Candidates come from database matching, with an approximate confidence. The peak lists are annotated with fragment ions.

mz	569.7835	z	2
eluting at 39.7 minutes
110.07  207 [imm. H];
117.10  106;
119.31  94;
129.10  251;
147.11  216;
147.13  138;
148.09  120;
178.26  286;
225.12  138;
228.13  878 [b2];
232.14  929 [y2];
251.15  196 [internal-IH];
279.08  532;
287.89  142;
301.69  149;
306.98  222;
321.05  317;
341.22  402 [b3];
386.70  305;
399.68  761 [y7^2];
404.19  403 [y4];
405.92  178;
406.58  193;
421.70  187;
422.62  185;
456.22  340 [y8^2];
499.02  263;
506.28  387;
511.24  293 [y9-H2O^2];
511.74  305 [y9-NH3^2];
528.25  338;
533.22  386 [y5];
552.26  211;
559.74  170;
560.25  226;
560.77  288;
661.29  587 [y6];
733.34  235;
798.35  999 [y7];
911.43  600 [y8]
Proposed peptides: {"VQIHQEGN[Deamidated]GR": "confident, 98%"}
Calculated mass: 1137.5527 Da | Error: -0.2 ppm | Share of listed intensity explained: 55% | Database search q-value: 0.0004 | Precursor neutral mass: 1137.552 Da

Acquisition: Conditions of this sample: organism: Saccharomyces cerevisiae. Proteins were proteolysed with trypsin. Fragmented by HCD.